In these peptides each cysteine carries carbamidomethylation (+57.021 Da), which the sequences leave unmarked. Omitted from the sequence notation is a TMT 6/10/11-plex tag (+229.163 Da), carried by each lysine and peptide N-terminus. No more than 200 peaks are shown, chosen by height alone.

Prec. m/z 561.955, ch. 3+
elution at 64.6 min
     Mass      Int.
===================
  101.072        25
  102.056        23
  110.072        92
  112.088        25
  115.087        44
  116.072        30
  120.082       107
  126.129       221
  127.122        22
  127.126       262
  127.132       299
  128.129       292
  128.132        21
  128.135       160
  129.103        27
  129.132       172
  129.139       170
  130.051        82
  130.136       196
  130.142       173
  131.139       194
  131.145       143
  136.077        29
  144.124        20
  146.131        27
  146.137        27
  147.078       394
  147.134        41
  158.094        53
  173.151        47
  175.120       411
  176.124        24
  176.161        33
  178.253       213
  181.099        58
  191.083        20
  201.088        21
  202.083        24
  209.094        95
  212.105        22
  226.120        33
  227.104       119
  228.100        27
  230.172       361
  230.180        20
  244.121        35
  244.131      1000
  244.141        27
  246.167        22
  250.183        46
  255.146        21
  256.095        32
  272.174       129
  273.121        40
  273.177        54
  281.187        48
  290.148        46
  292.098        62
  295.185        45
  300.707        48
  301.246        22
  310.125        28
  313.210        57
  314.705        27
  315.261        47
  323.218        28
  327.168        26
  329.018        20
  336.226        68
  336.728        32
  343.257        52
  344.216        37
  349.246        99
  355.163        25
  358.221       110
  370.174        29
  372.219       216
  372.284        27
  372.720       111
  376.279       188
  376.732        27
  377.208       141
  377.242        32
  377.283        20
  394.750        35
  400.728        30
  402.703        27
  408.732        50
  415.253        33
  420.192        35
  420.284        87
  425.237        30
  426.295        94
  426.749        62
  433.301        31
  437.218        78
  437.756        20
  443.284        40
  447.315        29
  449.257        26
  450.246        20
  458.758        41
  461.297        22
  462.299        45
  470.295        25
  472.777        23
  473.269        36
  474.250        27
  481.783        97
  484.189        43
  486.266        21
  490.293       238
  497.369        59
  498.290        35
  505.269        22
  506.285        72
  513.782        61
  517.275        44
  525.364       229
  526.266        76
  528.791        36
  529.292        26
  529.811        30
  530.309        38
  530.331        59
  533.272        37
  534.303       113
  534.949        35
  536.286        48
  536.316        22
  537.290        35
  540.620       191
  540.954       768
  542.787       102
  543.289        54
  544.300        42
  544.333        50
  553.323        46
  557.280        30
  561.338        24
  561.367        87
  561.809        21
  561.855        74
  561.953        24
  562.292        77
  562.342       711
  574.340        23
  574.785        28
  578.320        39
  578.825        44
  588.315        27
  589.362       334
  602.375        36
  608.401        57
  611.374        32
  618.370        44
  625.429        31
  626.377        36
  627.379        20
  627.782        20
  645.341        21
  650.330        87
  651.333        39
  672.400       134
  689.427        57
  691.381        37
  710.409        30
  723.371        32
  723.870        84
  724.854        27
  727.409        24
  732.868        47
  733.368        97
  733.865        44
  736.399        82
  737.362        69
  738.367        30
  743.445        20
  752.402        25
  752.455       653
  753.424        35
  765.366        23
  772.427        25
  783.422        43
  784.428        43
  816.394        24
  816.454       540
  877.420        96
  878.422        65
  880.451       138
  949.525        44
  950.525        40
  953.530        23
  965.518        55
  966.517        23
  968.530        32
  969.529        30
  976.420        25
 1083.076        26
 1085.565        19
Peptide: IREDGM(ox)SNVFDR
Conf.: 90%
Formula: C67[13C]4H115N20[15N]O24S
Calculated monoisotopic mass: 1682.8249 Da
Intensity explained: 30%
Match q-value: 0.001
From protein: Carbon monoxide dehydrogenase (Dhaf_1166, B8G110)
Residues: 26-37
Species: Desulfitobacterium hafniense
Matched peaks: 102.06 imm(E), 112.09 imm(R-NH3), 120.08 imm(F), 126.13 reporter ion, 127.12 reporter ion, 127.13 reporter ion, 127.13 reporter ion, 128.13 reporter ion, 128.13 reporter ion, 128.14 reporter ion, 129.13 reporter ion, 129.14 reporter ion, 130.14 reporter ion, 130.14 reporter ion, 131.14 reporter ion, 131.15 reporter ion, 158.09 y1-NH3, 175.12 y1, 176.12 y1 iso1, 230.17 whole tag, 250.18 b2^2, 273.12 y2-NH3, 290.15 y2, 314.71 b3^2, 315.26 a1, 343.26 b1, 372.22 b4^2, 372.72 b4^2 iso1, 400.73 b5^2, 420.19 y3-NH3, 437.22 y3, 474.25 b6^2, 536.29 y4, 537.29 y4 iso1, 540.62 precursor-CH4SO^3, 561.95 precursor^3, 574.79 b8^2, 611.37 b3-NH3, 650.33 y5, 651.33 y5 iso1, 737.36 y6, 738.37 y6 iso1, 783.42 b5-NH3, 784.43 b5-NH3 iso1, 877.42 y8-CH4SO, 878.42 y8-CH4SO iso1

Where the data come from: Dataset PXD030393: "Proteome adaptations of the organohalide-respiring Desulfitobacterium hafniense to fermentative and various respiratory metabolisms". The sample comes from Desulfitobacterium hafniense DCB-2. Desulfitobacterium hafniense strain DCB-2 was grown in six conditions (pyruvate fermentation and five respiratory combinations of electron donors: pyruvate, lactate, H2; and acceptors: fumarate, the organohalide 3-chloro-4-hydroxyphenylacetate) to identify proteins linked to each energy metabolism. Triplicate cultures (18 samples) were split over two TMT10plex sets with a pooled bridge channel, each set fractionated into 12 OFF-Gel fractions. Experimental condition: strain: DCB-2; material: cells; extract: OFF-Gel peptide fraction; fraction: 02. enzyme=trypsin. Acquisition details: instrument Orbitrap Fusion Lumos, fragmentation HCD.